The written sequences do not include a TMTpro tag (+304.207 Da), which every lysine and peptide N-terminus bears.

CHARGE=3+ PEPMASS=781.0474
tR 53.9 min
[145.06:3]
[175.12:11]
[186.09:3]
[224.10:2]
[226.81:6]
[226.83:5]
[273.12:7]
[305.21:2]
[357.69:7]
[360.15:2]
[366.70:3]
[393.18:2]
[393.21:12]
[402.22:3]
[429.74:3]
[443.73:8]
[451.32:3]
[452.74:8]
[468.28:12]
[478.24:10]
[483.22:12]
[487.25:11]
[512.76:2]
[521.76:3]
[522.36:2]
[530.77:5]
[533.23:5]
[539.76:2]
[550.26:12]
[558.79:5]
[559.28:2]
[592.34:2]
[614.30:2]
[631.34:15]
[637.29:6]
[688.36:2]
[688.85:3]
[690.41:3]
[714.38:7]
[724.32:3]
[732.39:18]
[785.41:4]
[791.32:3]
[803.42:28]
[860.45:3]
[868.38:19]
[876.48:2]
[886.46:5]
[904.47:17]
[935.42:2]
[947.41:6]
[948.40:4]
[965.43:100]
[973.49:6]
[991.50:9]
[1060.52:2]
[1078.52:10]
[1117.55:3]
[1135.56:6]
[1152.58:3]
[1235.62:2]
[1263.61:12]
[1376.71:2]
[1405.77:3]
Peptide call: YYTATSSGQLPSGSSPYDR (0.99)
Molecular formula: C96[13C]7H154N24[15N]2O36; Monoisotopic mass: 2340.1195 Da; Matched intensity: 72%; Residues the ladder does not order: S7-G8, S12-G13, P16-D18
Identified fragments: 145.06 = int. SG, 175.12 = y1, 186.09 = int. GQ, 273.12 = y2-NH3, 305.21 = cleaved tag, 360.15 = int. SSGQ, 468.28 = b1, 483.22 = y9²⁺, 533.23 = y4-NH3, 539.76 = y10²⁺, 550.26 = y4, 631.34 = b2, 637.29 = y5, 714.38 = b3-H2O, 724.32 = y6, 732.39 = b3, 785.41 = b4-H2O, 803.42 = b4, 868.38 = y8, 876.48 = a5, 886.46 = b5-H2O, 904.47 = b5, 947.41 = y9-H2O, 948.40 = y9-NH3, 965.43 = y9, 973.49 = b6-H2O, 991.50 = b6, 1060.52 = b7-H2O, 1117.55 = b8-H2O, 1135.56 = b8, 1235.62 = a9, 1263.61 = b9, 1376.71 = b10

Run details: The digesting enzyme was trypsin. Spectra were acquired on Orbitrap Fusion Lumos.